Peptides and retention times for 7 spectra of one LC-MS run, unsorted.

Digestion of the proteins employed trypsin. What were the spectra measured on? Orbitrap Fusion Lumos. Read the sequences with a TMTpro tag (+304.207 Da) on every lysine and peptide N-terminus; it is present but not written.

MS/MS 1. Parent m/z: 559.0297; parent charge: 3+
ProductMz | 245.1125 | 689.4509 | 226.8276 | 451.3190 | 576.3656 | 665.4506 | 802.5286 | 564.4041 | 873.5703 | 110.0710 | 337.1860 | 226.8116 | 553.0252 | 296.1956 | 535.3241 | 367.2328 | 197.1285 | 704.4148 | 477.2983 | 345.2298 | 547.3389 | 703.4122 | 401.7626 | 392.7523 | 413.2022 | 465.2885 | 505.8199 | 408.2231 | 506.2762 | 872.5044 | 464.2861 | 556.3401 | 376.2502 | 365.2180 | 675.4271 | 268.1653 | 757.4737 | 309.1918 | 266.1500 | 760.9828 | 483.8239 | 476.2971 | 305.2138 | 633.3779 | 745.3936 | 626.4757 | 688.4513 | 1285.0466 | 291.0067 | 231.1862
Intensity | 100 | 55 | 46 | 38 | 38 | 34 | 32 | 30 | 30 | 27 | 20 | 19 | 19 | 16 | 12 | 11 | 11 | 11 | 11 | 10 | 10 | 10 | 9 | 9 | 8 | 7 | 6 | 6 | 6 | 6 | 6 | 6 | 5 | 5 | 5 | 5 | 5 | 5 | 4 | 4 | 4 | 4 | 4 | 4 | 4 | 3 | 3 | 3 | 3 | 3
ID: ATVILAHTIK
Estimated confidence: 99%
Annotated peaks: Imm-H = 110.07; cleaved tag = 305.21; b1 = 376.25; y4-18^2 = 392.75; y4^2 = 401.76; y1 = 451.32; b2 = 477.30; b7^2 = 505.82; b8-18^2 = 547.34; precursor-18^3 = 553.03; b8^2 = 556.34; y2 = 564.40; b3 = 576.37; y3 = 665.45; b4 = 689.45; b5 = 802.53; b6 = 873.57
Eluted at 68.3 min

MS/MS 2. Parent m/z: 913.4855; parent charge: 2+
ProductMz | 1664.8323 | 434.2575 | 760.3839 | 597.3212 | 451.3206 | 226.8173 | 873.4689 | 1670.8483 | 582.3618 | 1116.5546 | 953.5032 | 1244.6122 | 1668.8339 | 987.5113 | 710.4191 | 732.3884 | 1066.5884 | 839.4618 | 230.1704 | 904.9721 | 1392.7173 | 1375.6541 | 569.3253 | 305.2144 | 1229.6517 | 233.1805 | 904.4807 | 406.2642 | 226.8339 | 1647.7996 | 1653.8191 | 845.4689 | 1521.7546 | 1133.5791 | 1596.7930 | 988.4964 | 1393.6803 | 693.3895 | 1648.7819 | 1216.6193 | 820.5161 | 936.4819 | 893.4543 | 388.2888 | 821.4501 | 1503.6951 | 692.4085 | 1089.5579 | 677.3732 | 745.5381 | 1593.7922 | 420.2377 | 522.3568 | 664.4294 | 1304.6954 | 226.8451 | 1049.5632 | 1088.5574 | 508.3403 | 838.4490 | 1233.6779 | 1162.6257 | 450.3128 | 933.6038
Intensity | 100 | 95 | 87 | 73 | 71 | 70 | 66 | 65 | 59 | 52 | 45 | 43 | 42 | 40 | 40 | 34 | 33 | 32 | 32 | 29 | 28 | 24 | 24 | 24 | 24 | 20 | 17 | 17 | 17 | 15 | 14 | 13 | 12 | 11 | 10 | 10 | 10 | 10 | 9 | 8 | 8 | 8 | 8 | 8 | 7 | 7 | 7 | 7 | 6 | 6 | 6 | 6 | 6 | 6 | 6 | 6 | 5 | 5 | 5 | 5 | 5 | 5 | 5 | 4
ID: EYYLNEQMK
Estimated confidence: 99%
Annotated peaks: cleaved tag = 305.21; a1 = 406.26; y4^2 = 420.24; b1 = 434.26; y1 = 451.32; a2 = 569.33; y2 = 582.36; b2 = 597.32; y3-18 = 692.41; y3-17 = 693.39; y3 = 710.42; a3 = 732.39; b3 = 760.38; y4-18 = 821.45; y4 = 839.46; a4 = 845.47; b4 = 873.47; precursor-18^2 = 904.48; precursor-17^2 = 904.97; y5-17 = 936.48; y5 = 953.50; b5 = 987.51; y6-17 = 1049.56; y6 = 1066.59; a6 = 1088.56; a6+i = 1089.56; b6 = 1116.55; a7 = 1216.62; y7 = 1229.65; b7 = 1244.61; b8 = 1375.65; y8 = 1392.72
Probably mixed in: DVSATDLGVAAAK, 2+, precursor 913.53. Ions: y2 = 522.36; y4 = 664.43; b6 = 893.45; y7 = 933.60; b9 = 1162.63; b11 = 1304.70
Eluted at 62.0 min

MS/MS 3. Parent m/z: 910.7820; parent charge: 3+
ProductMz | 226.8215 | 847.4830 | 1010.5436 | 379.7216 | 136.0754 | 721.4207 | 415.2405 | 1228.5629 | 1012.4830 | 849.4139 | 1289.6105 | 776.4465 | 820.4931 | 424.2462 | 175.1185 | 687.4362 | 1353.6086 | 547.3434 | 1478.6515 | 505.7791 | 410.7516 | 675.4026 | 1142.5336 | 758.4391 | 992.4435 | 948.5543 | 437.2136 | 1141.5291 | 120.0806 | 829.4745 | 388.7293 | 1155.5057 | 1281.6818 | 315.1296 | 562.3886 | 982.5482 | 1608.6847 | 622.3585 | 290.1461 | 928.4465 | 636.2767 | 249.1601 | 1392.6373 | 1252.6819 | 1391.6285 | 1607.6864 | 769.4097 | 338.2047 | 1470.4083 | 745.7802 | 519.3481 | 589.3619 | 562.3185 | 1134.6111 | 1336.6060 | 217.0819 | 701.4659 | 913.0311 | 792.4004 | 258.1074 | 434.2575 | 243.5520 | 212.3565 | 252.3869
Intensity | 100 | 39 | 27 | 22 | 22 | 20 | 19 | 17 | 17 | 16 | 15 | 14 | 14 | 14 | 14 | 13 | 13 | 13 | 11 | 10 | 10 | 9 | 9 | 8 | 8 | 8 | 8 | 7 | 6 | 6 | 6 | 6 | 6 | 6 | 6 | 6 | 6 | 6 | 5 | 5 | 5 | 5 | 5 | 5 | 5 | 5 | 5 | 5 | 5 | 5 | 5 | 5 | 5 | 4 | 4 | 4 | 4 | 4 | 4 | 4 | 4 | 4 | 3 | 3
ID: EIQTAYLESYSEYGQNIFDR
Estimated confidence: 99%
Annotated peaks: Imm-F = 120.08; Imm-Y = 136.08; y1 = 175.12; y2 = 290.15; b1 = 434.26; y3 = 437.21; a2 = 519.35; b2 = 547.34; b3 = 675.40; b4-18 = 758.44; b4 = 776.45; y6 = 792.40; b5-18 = 829.47; b5 = 847.48; y7 = 849.41; a6 = 982.55; b6 = 1010.54; y8 = 1012.48; y9 = 1141.53; y9+i = 1142.53; y10 = 1228.56; b8 = 1252.68; y11 = 1391.63; y11+i = 1392.64; y12 = 1478.65; y13 = 1607.69; y13+i = 1608.68
Eluted at 84.0 min

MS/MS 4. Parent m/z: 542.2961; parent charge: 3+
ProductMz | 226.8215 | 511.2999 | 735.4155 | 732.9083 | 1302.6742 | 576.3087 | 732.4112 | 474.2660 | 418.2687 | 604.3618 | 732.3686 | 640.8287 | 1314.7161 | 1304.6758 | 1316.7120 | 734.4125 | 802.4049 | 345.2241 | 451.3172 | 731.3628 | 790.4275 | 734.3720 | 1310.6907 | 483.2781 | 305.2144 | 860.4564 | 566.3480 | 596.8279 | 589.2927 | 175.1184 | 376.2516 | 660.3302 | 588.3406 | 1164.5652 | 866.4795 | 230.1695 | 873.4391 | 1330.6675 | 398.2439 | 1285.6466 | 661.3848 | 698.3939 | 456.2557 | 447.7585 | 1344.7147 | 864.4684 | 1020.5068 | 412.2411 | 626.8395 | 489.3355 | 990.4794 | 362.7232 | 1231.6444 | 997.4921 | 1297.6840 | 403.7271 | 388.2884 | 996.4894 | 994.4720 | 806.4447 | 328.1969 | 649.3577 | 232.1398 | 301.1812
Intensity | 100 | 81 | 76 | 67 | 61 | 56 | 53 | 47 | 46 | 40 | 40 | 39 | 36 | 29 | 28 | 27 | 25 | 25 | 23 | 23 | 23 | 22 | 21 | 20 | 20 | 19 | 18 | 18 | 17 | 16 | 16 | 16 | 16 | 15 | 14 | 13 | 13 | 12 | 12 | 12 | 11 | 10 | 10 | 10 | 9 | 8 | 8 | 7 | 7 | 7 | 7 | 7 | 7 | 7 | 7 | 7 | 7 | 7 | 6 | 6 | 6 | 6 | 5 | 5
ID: RGSFAAAADELGR
Estimated confidence: 99%
Annotated peaks: y1 = 175.12; y2 = 232.14; cleaved tag = 305.21; y3-17 = 328.20; y3 = 345.22; b5-17^2 = 403.73; b5^2 = 412.24; b6^2 = 447.76; y4-18 = 456.26; y4 = 474.27; b7^2 = 483.28; b9^2 = 576.31; b3-17 = 588.34; y5 = 589.29; b10^2 = 640.83; y6 = 660.33; y7 = 731.36; b4-17 = 735.42; y8 = 802.40; b5-17 = 806.44; y9 = 873.44; y10 = 1020.51; y12 = 1164.57
Eluted at 52.1 min

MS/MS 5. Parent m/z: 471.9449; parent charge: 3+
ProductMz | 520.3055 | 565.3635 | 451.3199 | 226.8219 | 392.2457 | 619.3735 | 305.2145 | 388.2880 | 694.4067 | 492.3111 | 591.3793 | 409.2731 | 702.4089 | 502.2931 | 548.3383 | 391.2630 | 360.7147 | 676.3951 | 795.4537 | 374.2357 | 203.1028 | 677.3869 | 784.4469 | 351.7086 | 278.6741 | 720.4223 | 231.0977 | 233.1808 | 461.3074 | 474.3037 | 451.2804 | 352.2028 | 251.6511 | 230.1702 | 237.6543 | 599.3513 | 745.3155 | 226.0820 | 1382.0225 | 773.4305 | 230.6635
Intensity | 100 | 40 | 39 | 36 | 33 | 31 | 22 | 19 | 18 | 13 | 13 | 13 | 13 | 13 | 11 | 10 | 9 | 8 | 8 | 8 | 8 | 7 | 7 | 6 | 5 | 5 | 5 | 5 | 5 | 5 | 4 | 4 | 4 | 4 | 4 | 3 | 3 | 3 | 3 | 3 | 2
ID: SQVTENK
Estimated confidence: 99%
Annotated peaks: internal-TE-28 = 203.10; internal-TE = 231.10; cleaved tag = 305.21; b1 = 392.25; y1 = 451.32; a2 = 492.31; b2-18 = 502.29; b2 = 520.31; y2-17 = 548.34; y2 = 565.36; a3 = 591.38; b3 = 619.37; y3-18 = 676.40; y3 = 694.41; b4-18 = 702.41; b4 = 720.42; y4 = 795.45
Eluted at 36.2 min

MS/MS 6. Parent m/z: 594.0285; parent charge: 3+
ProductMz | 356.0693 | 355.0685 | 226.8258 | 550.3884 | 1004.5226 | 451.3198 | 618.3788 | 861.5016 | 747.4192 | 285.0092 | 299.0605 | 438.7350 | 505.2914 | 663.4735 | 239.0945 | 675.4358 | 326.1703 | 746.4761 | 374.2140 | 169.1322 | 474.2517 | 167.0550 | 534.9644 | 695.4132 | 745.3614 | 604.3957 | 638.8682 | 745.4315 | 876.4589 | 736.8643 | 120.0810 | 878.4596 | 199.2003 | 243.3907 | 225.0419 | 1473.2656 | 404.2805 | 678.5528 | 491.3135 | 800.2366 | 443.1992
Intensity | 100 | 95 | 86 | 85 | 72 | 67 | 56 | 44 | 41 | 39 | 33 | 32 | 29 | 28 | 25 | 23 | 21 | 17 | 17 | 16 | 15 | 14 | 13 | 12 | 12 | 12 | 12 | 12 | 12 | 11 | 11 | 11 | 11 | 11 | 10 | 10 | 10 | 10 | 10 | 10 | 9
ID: EAIEEAGLIVK
Estimated confidence: 99%
Annotated peaks: y1 = 451.32; b2 = 505.29; y2 = 550.39; b3 = 618.38; y3 = 663.47; b4 = 747.42; b5 = 876.46; b7 = 1004.52
Eluted at 75.2 min

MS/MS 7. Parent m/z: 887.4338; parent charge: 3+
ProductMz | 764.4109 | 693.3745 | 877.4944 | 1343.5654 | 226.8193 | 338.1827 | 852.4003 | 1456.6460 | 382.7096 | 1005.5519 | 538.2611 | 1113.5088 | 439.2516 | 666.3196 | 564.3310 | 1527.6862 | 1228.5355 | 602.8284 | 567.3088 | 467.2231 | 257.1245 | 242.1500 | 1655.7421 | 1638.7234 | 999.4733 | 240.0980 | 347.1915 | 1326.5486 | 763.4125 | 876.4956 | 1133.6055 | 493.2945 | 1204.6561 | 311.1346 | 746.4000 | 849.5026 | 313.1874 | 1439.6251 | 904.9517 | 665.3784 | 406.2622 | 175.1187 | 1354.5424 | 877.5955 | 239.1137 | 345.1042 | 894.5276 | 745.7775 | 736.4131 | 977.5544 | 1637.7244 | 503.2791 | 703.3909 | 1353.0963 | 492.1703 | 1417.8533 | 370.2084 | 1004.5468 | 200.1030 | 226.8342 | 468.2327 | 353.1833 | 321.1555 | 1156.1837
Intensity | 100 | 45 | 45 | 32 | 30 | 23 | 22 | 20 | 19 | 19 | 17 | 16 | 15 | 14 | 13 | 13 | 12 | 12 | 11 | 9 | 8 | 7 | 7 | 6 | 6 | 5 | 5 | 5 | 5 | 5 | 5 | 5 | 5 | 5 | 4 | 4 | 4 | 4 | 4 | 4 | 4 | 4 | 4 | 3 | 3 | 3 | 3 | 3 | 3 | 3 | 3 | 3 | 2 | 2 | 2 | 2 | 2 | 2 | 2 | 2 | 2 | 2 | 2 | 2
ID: TSAEALQQAIDDNFWQAEYR
Estimated confidence: 99%
Annotated peaks: y1 = 175.12; internal-QA = 200.10; internal-LQ = 242.15; internal-QQ = 257.12; internal-ALQ = 313.19; y2-17 = 321.16; y2 = 338.18; internal-DDN = 345.10; internal-LQQ = 370.21; b1 = 406.26; y3 = 467.22; internal-DDNF = 492.17; b2 = 493.29; y4 = 538.26; b3 = 564.33; a4 = 665.38; y5 = 666.32; b4 = 693.37; a5 = 736.41; b5-18 = 746.40; b5 = 764.41; a6 = 849.50; y6 = 852.40; b6 = 877.49; a7 = 977.55; y7 = 999.47; b7 = 1005.55; y8 = 1113.51; b8 = 1133.61; b9 = 1204.66; y9 = 1228.54; y10-17 = 1326.55; y10 = 1343.57; y11-17 = 1439.63; y11 = 1456.65; y12 = 1527.69; y13-18 = 1637.72; y13-17 = 1638.72; y13 = 1655.74
Eluted at 85.7 min